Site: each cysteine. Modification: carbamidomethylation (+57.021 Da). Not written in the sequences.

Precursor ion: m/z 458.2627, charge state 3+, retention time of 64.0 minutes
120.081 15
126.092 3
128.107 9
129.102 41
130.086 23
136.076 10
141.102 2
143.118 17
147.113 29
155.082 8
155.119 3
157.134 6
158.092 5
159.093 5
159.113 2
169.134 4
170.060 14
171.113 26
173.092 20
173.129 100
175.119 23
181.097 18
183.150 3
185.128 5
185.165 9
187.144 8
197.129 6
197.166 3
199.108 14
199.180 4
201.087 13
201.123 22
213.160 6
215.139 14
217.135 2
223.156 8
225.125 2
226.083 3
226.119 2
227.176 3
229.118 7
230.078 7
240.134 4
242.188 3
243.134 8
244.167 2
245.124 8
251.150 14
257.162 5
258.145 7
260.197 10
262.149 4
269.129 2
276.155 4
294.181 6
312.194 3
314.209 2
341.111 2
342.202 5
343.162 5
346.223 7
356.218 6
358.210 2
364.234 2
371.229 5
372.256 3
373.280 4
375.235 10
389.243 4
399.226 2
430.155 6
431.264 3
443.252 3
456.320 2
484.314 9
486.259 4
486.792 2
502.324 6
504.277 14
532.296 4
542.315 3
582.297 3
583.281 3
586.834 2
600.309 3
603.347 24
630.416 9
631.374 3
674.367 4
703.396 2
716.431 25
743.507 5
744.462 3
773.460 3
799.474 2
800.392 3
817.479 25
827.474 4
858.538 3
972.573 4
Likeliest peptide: SLAENDIKELLK [0.99]
Calculated monoisotopic mass: 1371.7609 Da; Intensity explained: 37%; Source protein: Serine aminopeptidase S33 domain-containing protein (TDE_0371, Q73QS2); Location: 381-392; Species: Treponema denticola; Neutral mass: 1371.766 Da; Order taken from the database: S1-L2, A3-E4
Ions assigned: 129.102 [y1-H2O]; 130.086 [y1-NH3]; 147.113 [y1]; 173.129 [a2]; 187.144 [y3^2+]; 201.123 [b2]; 242.188 [y2-H2O]; 244.167 [a3]; 260.197 [y2]; 343.162 [int. NDI]; 356.218 [int. ELL]; 371.229 [int. IKE]; 372.256 [y6^2+]; 373.280 [y3]; 430.155 [int. AEND]; 484.314 [y4-H2O]; 486.259 [int. DIKE]; 486.792 [y8^2+]; 502.324 [y4]; 586.834 [y10^2+]; 630.416 [y5]; 743.507 [y6]; 858.538 [y7]; 972.573 [y8]

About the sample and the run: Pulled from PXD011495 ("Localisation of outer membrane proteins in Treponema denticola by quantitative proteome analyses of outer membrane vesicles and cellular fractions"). The sample was prepared from Treponema denticola ATCC 35405. Conditions of this sample: strain: ATCC 35405. Protein digestion was performed with trypsin. Instrument used: Q Exactive.